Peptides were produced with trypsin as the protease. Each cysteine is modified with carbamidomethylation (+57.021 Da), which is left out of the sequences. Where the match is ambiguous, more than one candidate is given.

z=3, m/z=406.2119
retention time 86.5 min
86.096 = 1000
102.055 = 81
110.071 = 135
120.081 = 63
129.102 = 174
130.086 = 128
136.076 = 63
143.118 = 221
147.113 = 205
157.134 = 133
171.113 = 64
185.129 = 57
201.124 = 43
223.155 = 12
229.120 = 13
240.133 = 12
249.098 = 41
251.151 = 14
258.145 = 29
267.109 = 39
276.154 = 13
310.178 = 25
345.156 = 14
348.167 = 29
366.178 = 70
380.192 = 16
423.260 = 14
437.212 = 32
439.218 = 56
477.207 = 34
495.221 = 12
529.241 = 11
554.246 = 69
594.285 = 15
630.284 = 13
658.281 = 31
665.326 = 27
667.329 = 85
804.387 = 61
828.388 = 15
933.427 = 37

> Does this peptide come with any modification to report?
No modifications to list.

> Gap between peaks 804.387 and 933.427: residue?
The interval measures 129.040 and matches glutamate (E), residue mass 129.043.

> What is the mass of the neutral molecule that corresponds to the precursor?
Result 1215.614 Da; calc: (m/z − 1.00728) × 3.

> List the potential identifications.
LAVEHLDYEK
Assignment confidence: 0.99
Also possible: none found

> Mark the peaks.
147.113 = y1+, 276.154 = y2+, 439.218 = y3+, 554.246 = y4+, 667.329 = y5+, 804.387 = y6+, 933.427 = y7+, 185.129 = b2+, 129.102 = y1-H2O+, 130.086 = y1-NH3+, 258.145 = y2-H2O+, 157.134 = a2+, 143.118 = internal AV-CO, 171.113 = internal AV, 201.124 = internal VE-CO, 223.155 = internal HL-CO, 229.120 = internal VE, 249.098 = internal EH-H2O, 251.151 = internal HL, 267.109 = internal EH, 348.167 = internal VEH-H2O, 366.178 = internal VEH, 380.192 = internal EHL, 437.212 = internal AVEH, 495.221 = internal EHLD, 529.241 = internal HLDY, 86.096 = immonium L/I, 102.055 = immonium E, 110.071 = immonium H, 136.076 = immonium Y

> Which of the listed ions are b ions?
b2.